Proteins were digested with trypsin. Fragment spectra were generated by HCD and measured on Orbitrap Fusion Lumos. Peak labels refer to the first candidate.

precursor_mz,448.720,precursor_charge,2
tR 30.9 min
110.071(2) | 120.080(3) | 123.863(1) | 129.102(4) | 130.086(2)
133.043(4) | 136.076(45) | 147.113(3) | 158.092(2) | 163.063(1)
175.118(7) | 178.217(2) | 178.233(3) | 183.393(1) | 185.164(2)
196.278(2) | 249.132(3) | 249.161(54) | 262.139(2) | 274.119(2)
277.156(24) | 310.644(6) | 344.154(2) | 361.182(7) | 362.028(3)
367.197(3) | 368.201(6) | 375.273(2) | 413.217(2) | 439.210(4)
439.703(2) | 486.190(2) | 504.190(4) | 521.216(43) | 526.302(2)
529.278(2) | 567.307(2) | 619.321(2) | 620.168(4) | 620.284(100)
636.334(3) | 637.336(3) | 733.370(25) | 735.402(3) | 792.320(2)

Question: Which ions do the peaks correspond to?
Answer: 133.043 = imm C(cam), 136.076 = imm Y, 158.092 = y1-NH3+, 175.118 = y1+, 249.161 = a2+, 277.156 = b2+, 310.644 = y5++, 344.154 = y3-NH3+, 361.182 = y3+, 504.190 = y4-NH3+, 521.216 = y4+, 620.284 = y5+, 733.370 = y6+

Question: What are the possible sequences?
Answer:
* YLVC(cam)GER	0.99

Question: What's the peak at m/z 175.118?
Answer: m/z 175.118 corresponds to y1+, i.e. the last residue (R), charge 1+.

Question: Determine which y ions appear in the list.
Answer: y1, y3, y4, y5 and y6.